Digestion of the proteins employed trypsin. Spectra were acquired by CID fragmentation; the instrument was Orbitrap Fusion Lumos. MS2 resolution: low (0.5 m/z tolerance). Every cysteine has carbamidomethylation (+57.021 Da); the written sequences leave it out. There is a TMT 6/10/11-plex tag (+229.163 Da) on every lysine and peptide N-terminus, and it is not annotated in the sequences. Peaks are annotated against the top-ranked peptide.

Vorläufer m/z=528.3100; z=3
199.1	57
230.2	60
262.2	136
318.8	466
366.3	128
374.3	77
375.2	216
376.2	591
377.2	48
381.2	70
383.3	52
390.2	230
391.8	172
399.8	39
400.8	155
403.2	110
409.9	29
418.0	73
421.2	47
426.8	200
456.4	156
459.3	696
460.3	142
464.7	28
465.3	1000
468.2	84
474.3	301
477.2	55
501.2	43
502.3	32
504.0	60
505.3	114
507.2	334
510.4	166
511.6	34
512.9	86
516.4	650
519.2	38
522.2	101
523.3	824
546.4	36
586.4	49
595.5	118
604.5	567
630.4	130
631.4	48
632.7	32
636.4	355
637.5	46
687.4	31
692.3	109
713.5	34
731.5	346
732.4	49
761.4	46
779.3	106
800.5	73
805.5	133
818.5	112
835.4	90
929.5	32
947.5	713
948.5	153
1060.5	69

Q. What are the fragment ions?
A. y1 = 376.2, y2 = 523.3, y2++ = 262.2, y3 = 636.4, y3++ = 318.8, y4++ = 383.3, y5++ = 426.8, y6++ = 477.2, b4 = 630.4, b5 = 731.5, b5++ = 366.3, b6 = 818.5, b6++ = 409.9, b7 = 947.5, b7++ = 474.3, b8 = 1060.5, b9++ = 604.5, y2-H2O = 505.3, y5-NH3 = 835.4, y6-H2O++ = 468.2, b5-H2O = 713.5, b6-H2O = 800.5, b6-H2O++ = 400.8, b7-H2O = 929.5, b7-H2O++ = 465.3, b9-H2O++ = 595.5, y1 13C = 377.2, b4 13C = 631.4, y3 13C = 637.5, b5 13C = 732.4, b7 13C = 948.5

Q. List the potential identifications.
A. ISSLTSEIM(+15.99)K
Confidence: almost certain

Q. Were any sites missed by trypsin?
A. No site was missed.

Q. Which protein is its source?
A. HAUS augmin-like complex subunit 3 (HAUS3, Q68CZ6), residues 314 to 323.